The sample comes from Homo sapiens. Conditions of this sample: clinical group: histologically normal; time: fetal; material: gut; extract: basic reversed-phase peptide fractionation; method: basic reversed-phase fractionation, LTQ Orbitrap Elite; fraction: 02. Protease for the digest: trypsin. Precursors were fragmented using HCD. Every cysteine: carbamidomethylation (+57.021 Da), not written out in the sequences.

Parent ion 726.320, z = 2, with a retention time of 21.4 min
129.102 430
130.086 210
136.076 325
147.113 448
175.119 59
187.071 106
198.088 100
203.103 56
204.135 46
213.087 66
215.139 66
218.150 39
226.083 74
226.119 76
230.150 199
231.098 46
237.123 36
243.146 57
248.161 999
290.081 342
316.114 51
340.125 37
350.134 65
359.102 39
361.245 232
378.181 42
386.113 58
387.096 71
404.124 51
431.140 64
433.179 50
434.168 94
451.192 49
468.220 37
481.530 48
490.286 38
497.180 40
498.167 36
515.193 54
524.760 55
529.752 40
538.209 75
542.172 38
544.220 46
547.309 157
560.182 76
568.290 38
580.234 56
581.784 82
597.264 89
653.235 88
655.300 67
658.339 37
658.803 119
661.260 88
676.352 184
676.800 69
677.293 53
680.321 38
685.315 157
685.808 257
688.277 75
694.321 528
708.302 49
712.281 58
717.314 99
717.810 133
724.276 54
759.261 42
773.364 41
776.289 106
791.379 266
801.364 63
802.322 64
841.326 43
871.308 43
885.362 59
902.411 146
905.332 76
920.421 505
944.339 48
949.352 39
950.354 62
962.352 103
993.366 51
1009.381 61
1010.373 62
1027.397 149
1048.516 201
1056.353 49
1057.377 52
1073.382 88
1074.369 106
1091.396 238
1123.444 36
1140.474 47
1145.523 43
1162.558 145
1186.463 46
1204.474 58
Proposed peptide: [+43.0058]-N[+0.9840]MNKEDEGEITK - almost certain
Modified residues: carbamylation on the N-terminus and deamidation on N1
Formula: C57H94N16O26S
Theoretical neutral mass: 1450.6246 Da
Explained intensity: 60%
From protein: Tenascin (TNC, P24821)
Species: Homo sapiens
Neutral mass: 1450.625 Da
Order not fixed by the main ion series: N1-M2
Peak identities: y2 = 248.161, y8 = 920.421, y1 = 147.113, y1-H2O = 129.102, b2 = 290.081, y7 = 791.379, b9 = 1091.396, y3 = 361.245, y1-NH3 = 130.086, y9 = 1048.516, y2-H2O = 230.150, y6 = 676.352, y5 = 547.309, y8-H2O = 902.411, y10 = 1162.558, p-NH3 2+ = 717.810, internal EG = 187.071, b9-NH3 = 1074.369, b6 = 776.289, b8 = 962.352, p-H2O 2+ = 717.314, b9-H2O = 1073.382, b5 = 661.260, y10 2+ = 581.784, b7 = 905.332, b3-NH3 = 387.096, internal IT = 215.139, internal EDEG = 431.140, b3-H2O = 386.113, b10 = 1204.474, internal NK = 243.146, y9 2+ = 524.760, b4-NH3 = 515.193, b3 = 404.124, internal EGE = 316.114, b8-H2O = 944.339, b10-H2O = 1186.463, y10-NH3 = 1145.523, b6-NH3 = 759.261, y7-H2O = 773.364, y4 = 490.286, y6-H2O = 658.339